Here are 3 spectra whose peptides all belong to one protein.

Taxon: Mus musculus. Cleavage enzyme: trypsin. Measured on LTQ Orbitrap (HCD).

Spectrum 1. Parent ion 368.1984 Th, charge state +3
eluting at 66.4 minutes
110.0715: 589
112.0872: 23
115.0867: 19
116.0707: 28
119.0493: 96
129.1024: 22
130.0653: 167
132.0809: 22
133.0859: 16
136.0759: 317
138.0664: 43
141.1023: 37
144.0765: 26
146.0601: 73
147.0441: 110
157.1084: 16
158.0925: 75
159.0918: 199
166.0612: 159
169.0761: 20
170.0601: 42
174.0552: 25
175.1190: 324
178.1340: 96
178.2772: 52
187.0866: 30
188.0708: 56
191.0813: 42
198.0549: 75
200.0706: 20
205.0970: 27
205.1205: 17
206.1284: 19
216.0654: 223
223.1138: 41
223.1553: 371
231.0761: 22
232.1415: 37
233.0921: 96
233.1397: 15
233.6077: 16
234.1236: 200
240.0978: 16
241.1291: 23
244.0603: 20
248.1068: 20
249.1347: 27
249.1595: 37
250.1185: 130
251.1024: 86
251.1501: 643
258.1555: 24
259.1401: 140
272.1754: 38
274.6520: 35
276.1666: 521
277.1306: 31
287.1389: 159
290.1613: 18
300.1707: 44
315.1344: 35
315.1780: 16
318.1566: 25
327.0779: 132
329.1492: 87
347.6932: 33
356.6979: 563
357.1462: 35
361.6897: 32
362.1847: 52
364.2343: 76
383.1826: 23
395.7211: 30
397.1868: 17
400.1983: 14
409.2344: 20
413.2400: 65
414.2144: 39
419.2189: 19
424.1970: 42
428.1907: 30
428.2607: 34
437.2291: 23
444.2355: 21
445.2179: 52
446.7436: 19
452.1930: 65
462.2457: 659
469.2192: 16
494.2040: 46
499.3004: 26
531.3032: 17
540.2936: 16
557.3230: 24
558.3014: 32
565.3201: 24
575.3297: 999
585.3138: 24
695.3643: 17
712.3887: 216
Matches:
- NYLHLWTR, high
What each peak is: 175.1190 -> y1; 276.1666 -> y2; 462.2457 -> y3; 575.3297 -> y4; 712.3887 -> y5; 356.6979 -> y5^2; 413.2400 -> y6^2; 414.2144 -> b6^2; 157.1084 -> y1-18; 158.0925 -> y1-17; 258.1555 -> y2-18; 259.1401 -> y2-17; 444.2355 -> y3-18; 445.2179 -> y3-17; 223.1138 -> y3-17^2; 557.3230 -> y4-18; 558.3014 -> y4-17; 695.3643 -> y5-17; 347.6932 -> y5-18^2; 250.1185 -> a2; 223.1553 -> internal-LH-28; 251.1501 -> internal-LH; 272.1754 -> internal-LW-28; 300.1707 -> internal-LW; 364.2343 -> internal-LHL; 437.2291 -> internal-HLW; 110.0715 -> immonium H; 112.0872 -> immonium R-17; 136.0759 -> immonium Y; 159.0918 -> immonium W

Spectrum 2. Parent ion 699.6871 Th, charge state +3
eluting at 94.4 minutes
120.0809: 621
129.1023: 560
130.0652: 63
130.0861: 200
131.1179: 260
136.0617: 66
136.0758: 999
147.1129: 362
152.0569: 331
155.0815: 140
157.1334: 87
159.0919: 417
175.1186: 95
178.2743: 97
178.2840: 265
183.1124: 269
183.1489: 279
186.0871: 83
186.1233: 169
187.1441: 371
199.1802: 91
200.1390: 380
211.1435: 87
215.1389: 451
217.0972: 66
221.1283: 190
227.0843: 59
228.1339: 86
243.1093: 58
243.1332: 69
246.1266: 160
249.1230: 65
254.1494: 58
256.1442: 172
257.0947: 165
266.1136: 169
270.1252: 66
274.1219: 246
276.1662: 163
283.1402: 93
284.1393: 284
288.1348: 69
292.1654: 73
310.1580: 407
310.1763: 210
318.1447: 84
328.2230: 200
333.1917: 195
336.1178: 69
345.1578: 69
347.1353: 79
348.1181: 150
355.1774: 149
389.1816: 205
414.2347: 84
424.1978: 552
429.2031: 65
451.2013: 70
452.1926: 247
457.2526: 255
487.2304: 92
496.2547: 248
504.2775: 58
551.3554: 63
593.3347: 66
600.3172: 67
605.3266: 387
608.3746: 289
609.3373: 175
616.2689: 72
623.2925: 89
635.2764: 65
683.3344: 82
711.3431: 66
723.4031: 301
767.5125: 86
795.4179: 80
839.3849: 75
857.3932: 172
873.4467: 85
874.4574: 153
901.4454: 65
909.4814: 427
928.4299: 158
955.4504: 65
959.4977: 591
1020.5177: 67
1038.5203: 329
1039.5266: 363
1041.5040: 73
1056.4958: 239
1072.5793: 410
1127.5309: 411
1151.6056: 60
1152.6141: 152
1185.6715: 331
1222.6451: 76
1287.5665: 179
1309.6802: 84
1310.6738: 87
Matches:
- QGPWATFSAIEWDGKIYK, high
What each peak is: 147.1129 -> y1; 310.1763 -> y2; 551.3554 -> y4; 608.3746 -> y5; 723.4031 -> y6; 909.4814 -> y7; 1038.5203 -> y8; 1151.6056 -> y9; 1222.6451 -> y10; 1309.6802 -> y11; 186.0871 -> b2; 283.1402 -> b3; 129.1023 -> y1-18; 130.0861 -> y1-17; 292.1654 -> y2-18; 1020.5177 -> y8-18; 266.1136 -> b3-17; 452.1926 -> b4-17; 623.2925 -> b6-18; 857.3932 -> b8-18; 928.4299 -> b9-18; 355.1774 -> internal-PWA; 414.2347 -> internal-DGKI; 487.2304 -> internal-WDGK; 120.0809 -> immonium F; 136.0758 -> immonium Y; 159.0919 -> immonium W; 1039.5266 -> y8 iso1; 1310.6738 -> y11 iso1

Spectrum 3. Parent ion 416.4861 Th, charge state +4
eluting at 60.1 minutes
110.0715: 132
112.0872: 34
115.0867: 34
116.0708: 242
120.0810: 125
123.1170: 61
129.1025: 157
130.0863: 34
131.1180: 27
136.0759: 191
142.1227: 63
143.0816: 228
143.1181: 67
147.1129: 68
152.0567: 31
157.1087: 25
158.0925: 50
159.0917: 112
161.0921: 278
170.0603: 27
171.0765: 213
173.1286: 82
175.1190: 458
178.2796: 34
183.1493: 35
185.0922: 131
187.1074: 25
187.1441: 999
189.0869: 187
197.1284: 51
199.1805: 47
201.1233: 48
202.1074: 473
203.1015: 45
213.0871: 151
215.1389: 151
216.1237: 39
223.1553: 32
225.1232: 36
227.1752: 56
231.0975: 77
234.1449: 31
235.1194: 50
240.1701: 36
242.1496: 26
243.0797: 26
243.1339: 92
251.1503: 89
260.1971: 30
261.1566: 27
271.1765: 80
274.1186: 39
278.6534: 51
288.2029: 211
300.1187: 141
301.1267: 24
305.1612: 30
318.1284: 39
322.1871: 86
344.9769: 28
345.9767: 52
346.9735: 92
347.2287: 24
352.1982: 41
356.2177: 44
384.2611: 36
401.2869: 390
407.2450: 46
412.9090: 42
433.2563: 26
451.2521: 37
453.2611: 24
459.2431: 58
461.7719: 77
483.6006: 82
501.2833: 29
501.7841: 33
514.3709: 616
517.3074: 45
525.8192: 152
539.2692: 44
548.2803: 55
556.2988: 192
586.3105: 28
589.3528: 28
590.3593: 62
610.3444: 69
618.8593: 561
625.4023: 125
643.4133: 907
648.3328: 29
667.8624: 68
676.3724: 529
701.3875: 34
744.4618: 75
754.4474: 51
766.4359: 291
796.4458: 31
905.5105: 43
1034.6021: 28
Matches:
- TLPDWKRPLPHFR, high
What each peak is: 175.1190 -> y1; 322.1871 -> y2; 459.2431 -> y3; 556.2988 -> y4; 278.6534 -> y4^2; 766.4359 -> y6; 461.7719 -> y7^2; 525.8192 -> y8^2; 618.8593 -> y9^2; 412.9090 -> y9^3; 676.3724 -> y10^2; 451.2521 -> y10^3; 483.6006 -> y11^3; 215.1389 -> b2; 157.1087 -> y1-18; 158.0925 -> y1-17; 305.1612 -> y2-17; 539.2692 -> y4-17; 905.5105 -> y7-17; 453.2611 -> y7-17^2; 517.3074 -> y8-17^2; 610.3444 -> y9-17^2; 667.8624 -> y10-17^2; 197.1284 -> b2-18; 187.1441 -> a2; 586.3105 -> internal-DWKR; 110.0715 -> immonium H; 112.0872 -> immonium R-17; 120.0810 -> immonium F; 159.0917 -> immonium W

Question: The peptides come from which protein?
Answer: Structural maintenance of chromosomes flexible hinge domain-containing protein 1 (Smchd1, Q6P5D8).